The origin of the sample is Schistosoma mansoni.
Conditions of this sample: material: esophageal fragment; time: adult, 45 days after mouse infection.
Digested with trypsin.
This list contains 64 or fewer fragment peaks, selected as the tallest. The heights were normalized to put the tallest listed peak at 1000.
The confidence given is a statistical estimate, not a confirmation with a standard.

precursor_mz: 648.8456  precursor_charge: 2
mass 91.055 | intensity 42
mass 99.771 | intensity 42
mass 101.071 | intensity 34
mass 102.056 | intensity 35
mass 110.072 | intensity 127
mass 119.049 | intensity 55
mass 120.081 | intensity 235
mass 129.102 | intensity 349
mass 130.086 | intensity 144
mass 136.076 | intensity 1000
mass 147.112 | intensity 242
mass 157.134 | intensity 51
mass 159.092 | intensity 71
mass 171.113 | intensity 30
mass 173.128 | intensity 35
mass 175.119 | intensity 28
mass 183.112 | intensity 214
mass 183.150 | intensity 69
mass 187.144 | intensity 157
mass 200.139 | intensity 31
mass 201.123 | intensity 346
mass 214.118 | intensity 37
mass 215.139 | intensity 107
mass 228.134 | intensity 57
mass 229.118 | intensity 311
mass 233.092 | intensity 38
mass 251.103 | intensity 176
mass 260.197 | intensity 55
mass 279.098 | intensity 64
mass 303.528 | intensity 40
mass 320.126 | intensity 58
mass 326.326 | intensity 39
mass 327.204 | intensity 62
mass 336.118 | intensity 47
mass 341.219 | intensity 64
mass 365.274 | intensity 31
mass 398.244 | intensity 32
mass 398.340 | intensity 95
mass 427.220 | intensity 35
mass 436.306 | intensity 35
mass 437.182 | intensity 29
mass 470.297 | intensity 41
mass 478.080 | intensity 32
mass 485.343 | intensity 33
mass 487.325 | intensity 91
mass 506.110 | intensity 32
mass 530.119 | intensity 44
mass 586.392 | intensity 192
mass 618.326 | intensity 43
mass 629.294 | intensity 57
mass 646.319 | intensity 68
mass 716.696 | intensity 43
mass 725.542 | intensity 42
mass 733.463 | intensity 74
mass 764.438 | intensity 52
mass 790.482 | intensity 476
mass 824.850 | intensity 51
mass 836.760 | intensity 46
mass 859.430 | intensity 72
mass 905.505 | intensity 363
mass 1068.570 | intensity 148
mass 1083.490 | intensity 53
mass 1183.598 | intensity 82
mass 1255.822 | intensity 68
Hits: {"LDYDGFVNLIK": 0.99}
Theoretical neutral mass: 1295.6762 Da
Neutral mass: 1295.677 Da
Residues the ladder does not order: N8-L9
Interpreted peaks: y1 = 147.112 | y2 = 260.197 | y4 = 487.325 | y5 = 586.392 | y6 = 733.463 | y7 = 790.482 | y8 = 905.505 | y9 = 1068.570 | y10 = 1183.598 | b2 = 229.118 | y1-H2O = 129.102 | y1-NH3 = 130.086 | y4-NH3 = 470.297 | a2 = 201.123 | internal NL-CO = 200.139 | internal VN = 214.118 | internal NL = 228.134 | internal DY-CO = 251.103 | internal DY = 279.098 | internal DGF = 320.126 | internal VNL = 327.204 | internal YDG = 336.118 | internal NLI = 341.219 | immonium F = 120.081 | immonium Y = 136.076